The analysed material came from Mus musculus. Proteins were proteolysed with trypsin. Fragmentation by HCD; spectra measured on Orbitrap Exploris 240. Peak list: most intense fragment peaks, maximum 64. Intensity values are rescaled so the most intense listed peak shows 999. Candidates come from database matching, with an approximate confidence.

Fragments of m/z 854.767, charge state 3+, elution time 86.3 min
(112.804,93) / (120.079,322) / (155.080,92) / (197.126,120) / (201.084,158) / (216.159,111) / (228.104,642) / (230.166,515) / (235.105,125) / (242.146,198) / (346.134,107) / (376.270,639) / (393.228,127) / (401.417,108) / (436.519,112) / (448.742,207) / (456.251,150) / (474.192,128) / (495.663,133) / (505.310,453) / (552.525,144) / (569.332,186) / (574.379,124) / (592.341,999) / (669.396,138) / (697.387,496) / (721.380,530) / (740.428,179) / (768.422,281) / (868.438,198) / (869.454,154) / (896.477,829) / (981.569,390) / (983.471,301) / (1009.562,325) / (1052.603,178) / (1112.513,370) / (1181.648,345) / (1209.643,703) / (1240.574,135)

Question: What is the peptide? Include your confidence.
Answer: VARELQAQIAELQEDFESEK(tmt), probability 99%

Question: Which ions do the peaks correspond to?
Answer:
592.341  y3
896.477  b8
1209.643  b11
376.270  y1
721.380  y4
230.166  intact tag
697.387  b6
505.310  y2
981.569  a9
1112.513  y7
1181.648  a11
1009.562  b9
120.079  immonium F
983.471  y6
768.422  b7
448.742  b8^2
242.146  internal LQ
569.332  b5
740.428  a7
201.084  internal AE
456.251  b4
669.396  a6
1240.574  y8